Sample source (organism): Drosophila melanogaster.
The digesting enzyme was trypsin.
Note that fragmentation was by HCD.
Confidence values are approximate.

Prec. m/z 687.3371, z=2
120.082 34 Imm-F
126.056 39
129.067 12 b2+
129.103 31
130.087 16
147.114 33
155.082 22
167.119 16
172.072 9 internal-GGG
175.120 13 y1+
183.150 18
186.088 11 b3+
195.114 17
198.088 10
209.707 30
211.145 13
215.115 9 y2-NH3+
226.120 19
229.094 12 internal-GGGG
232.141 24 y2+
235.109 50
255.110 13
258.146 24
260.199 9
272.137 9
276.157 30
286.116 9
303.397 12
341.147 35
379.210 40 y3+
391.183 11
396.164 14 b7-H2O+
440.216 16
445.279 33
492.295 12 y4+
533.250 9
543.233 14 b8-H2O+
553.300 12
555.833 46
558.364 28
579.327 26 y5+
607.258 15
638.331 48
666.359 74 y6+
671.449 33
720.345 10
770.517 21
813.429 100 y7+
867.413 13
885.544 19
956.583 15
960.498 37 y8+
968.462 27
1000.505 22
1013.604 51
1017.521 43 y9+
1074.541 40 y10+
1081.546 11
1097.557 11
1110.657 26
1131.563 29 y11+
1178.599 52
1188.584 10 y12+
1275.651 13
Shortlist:
  AGGGGGGFFSSIFGR (secure, 99%)
Formula: C62H88N18O18 | Share of listed intensity explained: 36% | Bonds covered: 13 of 14 | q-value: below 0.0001 | Taxon: Drosophila melanogaster | Measured neutral mass: 1372.660 Da
Likely co-fragmented peptide: DFPGADVILGQLK (2+), giving y1+ 147.114, y2+ 260.199, y4+ 445.279, y5+ 558.364, y6+ 671.449, y7+ 770.517, y8+ 885.544, y9+ 956.583, y10+ 1013.604, y11+ 1110.657